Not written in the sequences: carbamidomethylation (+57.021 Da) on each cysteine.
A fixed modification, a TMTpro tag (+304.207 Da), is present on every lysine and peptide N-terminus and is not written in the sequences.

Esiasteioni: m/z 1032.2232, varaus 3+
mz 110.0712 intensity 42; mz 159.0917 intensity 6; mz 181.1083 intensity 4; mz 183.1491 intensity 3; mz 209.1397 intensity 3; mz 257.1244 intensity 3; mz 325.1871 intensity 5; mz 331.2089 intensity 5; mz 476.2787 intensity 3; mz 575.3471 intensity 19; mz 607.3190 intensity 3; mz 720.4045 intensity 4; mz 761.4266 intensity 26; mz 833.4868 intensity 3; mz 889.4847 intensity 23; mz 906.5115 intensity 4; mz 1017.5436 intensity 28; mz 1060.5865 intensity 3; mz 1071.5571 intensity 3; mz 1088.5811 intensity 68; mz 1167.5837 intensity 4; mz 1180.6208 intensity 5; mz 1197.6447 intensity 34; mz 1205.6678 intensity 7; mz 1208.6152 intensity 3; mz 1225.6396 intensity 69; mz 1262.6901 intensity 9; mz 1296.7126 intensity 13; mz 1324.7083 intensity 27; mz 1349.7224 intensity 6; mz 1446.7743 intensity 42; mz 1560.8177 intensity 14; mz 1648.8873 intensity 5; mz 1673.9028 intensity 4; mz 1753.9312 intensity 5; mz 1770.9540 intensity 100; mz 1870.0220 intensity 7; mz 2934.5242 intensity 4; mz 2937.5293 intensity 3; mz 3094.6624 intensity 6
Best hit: GNVWQQAHVPINPSGPFQIIFEGVR
Certainty: 99%
Mods: only the fixed ones | Formula: C137[13C]7H217N37[15N]2O37 | Monoisotopic mass: 3093.6473 Da | Mass error: +0.1 ppm | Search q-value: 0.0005 | Observed mass: 3093.648 Da | Residues whose order the peaks leave open: G1-N2, P16-Q18, F21-E22, G23-R25
Fragment ions:
331.21 y3 +GVR
607.32 y5 +FE
720.40 y6 +I
833.49 y7 +I
1205.67 y10 +PFQ
1262.69 y11 +G
1349.72 y12 +S
1446.77 y13 +P
1560.82 y14 +N
1673.90 y15 +I
1770.95 y16 +P
1870.02 y17 +V
476.28 b2 +GN
575.35 b3 +V
761.43 b4 +W
889.48 b5 +Q
1017.54 b6 +Q
1088.58 b7 +A
1225.64 b8 +H
1324.71 b9 +V
1648.89 b12 +PIN
1753.93 y16-NH3
1071.56 b7-NH3
1208.62 b8-NH3
1060.59 a7
1197.64 a8
1296.71 a9
3094.66 precursor
257.12 int QQ
325.19 int PIN
110.07 imm(H)
159.09 imm(W)

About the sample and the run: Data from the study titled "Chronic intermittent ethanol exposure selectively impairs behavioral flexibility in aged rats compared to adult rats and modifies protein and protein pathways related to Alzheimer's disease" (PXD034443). organism=Rattus norvegicus. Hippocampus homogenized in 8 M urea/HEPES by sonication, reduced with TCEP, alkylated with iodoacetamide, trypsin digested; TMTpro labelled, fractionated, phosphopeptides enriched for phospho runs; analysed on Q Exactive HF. Proteolysis: trypsin. The experiment used Q Exactive HF as its mass spectrometer.